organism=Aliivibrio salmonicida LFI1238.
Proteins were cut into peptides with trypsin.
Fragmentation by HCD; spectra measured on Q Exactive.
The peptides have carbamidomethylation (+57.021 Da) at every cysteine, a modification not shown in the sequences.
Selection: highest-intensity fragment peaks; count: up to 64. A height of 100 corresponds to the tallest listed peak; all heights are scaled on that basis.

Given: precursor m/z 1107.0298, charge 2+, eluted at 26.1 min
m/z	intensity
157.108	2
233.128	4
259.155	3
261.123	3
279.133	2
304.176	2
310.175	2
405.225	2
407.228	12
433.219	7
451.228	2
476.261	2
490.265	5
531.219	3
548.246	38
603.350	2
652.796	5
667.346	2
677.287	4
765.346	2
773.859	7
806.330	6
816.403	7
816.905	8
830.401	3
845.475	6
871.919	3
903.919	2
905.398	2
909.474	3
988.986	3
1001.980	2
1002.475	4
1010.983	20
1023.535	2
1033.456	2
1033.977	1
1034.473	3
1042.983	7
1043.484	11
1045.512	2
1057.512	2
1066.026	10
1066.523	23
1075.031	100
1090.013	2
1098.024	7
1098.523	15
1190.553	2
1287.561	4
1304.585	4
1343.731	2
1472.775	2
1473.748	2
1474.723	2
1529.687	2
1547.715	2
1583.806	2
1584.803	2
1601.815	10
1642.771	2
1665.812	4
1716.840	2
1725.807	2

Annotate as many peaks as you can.
y2 +YK 310.18, y3 +P 407.23, y5 +IM(ox) 667.35, y7 +IE 909.47, y13 1665.81, b2 +RF 304.18, b3 +E 433.22, b4 +D 548.25, b5 +E 677.29, b6 +E 806.33, b7 +V 905.40, b8 +Q 1033.46, b10 +RD 1304.59, b10^2 652.80, b12^2 +IE 773.86, b13^2 +I 830.40, b14^2 +M(ox) 903.92, b16^2 +PY 1033.98, y4-64 490.27, y5-64 603.35, y7-64 845.48, y11-64 1343.73, y12-64 1472.78, y13-64 1601.82, y14-64 1716.84, b4-17 531.22, b10-17 1287.56, b12-17 1529.69, b12-17^2 765.35, b13-17 1642.77, a3 405.23, parent-64^2 1075.03, parent-18^2 1098.02, parent-17^2 1098.52, b16^2 isotope 1034.47

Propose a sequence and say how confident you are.
RFEDEEVQRDIEIM(ox)PYK
Estimated confidence: confident

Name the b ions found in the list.
b2, b3, b4, b5, b6, b7, b8, b10, b12, b13, b14 and b16.

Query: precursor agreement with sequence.
Theoretical m/z 1107.0308; mass error -0.9 ppm.

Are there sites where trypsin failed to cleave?
The number of missed sites is 2: after R1 and R9.